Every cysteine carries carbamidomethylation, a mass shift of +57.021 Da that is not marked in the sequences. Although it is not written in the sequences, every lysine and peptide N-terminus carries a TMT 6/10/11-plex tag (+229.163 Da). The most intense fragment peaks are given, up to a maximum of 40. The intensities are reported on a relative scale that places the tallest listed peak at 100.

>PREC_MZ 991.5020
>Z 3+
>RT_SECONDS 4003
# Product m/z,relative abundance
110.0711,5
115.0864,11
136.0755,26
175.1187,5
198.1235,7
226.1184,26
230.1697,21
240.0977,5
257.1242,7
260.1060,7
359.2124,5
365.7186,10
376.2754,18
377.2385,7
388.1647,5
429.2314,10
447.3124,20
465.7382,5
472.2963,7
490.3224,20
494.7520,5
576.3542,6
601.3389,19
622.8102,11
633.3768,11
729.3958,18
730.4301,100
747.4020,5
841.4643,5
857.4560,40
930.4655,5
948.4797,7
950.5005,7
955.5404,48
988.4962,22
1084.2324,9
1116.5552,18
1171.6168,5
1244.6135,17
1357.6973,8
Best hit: ELEQQMQQILDDTSEPQPGEAK - 99%
Mods: only the fixed ones
Calculated mass: 2971.4850 Da
Mass error: -0.3 ppm
Explained intensity: 76%
Backbone bonds with an ion: 16 of 21
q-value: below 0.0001
Protein: Carnitine O-palmitoyltransferase 1, liver isoform (Cpt1a, P97742)
Location: 358-379
Taxon: Mus musculus
Observed mass: 2971.484 Da
Residues whose order the peaks leave open: L10-T13, S14-E15, P16-Q17
Assignments:
ion	m/z
internal PQ-CO	198.1235
internal PQ	226.1184
tag ion	230.1697
internal QQ	257.1242
internal QM	260.1060
b1	359.2124
y5++	365.7186
y1	376.2754
internal QQM	388.1647
y2	447.3124
b2	472.2963
y3	576.3542
b3	601.3389
y4	633.3768
b4	729.3958
y5	730.4301
y6-NH3	841.4643
b5	857.4560
y7	955.5404
b6	988.4962
b7	1116.5552
y9	1171.6168
b8	1244.6135
b9	1357.6973

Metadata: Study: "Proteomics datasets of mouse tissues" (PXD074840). Material from Mus musculus was analysed. Sample details: strain: C57BL/6N; sex: male and female mixed in TMT set. For digestion, trypsin was used. Instrument and fragmentation method: Orbitrap Exploris 240, HCD.